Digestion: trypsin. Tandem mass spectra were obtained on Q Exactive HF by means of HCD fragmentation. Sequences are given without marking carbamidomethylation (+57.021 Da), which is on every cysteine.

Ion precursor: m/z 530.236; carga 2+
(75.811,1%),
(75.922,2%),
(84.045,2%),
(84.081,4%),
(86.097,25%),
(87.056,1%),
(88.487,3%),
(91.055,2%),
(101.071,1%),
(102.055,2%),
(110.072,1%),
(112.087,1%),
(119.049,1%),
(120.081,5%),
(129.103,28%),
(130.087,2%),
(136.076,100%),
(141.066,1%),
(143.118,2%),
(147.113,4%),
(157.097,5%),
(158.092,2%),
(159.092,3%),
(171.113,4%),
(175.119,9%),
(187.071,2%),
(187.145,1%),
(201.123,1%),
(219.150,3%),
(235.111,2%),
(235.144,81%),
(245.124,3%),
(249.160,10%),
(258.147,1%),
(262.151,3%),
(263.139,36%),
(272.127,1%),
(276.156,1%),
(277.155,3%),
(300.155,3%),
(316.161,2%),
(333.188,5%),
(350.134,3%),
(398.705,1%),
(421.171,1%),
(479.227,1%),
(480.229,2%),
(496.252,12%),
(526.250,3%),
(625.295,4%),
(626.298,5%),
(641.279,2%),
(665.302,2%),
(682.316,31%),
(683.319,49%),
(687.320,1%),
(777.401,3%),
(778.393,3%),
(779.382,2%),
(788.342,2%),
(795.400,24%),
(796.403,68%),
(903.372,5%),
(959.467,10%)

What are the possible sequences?
  GVDFDSYEK | 99%

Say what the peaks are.
y1	147.113
y2	276.156
y4	526.250
y5	641.279
y6	788.342
y7	903.372
b2	157.097
b3	272.127
y1-NH3	130.087
y2-H2O	258.147
a2	129.103
internal-FDS	350.134
immonium E-H2O	84.045
immonium K-NH3	84.081
immonium E	102.055
immonium F	120.081
immonium Y	136.076
Likely interfering peptide: VYLGEYASR (2+), giving y1 175.119, y2 262.151, b2 263.139, y3 333.188, y4 496.252, y5 625.295, y6 682.316, y7 795.400